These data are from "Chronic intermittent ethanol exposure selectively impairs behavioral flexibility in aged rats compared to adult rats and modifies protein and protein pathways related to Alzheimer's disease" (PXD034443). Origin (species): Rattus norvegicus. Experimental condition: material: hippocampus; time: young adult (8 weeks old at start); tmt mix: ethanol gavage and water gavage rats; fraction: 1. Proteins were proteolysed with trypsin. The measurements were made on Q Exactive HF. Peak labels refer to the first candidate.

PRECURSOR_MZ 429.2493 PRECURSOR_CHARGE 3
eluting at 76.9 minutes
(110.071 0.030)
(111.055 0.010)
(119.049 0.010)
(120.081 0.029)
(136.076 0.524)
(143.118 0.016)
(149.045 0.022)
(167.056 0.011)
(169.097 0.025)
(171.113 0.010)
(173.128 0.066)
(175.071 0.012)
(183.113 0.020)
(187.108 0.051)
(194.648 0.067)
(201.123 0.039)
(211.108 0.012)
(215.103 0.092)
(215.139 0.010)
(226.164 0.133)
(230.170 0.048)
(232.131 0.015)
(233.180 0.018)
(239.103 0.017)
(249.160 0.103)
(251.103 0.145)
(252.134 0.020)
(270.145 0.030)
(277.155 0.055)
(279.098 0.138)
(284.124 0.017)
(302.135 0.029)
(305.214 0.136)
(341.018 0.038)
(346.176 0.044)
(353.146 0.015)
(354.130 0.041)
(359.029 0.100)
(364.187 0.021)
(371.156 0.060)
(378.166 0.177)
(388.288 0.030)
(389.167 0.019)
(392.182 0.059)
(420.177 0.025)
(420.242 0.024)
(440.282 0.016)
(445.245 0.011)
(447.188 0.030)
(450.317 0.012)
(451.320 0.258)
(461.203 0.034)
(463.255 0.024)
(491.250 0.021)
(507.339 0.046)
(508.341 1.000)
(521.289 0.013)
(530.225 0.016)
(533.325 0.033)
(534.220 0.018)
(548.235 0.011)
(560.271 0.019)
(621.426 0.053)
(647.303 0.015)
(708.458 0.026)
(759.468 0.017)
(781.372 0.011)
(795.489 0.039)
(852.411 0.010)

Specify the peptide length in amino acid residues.
9 residues long.

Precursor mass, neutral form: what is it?
(m/z − 1.00728) × 3 = 1284.726 Da.

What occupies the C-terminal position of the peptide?
That is lysine (K).

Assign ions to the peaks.
136.076: Imm-Y, 143.118: internal LG-CO, 171.113: internal LG, 173.128: internal LS-CO, 175.071: internal SS, 183.113: internal LS-H2O, 187.108: a2, 201.123: internal LS, 215.103: b2, 226.164: y1(2+), 249.160: internal YL-CO, 251.103: internal DY-CO, 277.155: internal YL, 279.098: internal DY, 305.214: whole tag, 346.176: internal YLS-H2O, 364.187: internal YLS, 378.166: b3, 392.182: internal DYL, 451.320: y1, 463.255: a4, 491.250: b4, 508.341: y2, 560.271: b5-H2O, 621.426: y3, 647.303: b6-H2O, 708.458: y4, 795.489: y5

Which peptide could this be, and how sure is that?
  VDYLSSLGK(+304.21) - 0.99

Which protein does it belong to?
Flotillin-2 (Flot2, Q9Z2S9), residues 161 to 169.

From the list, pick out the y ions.
y1, y2, y3, y4 and y5.

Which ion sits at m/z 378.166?
m/z 378.166: b3, the first 3 residues (VDY), charge 1+.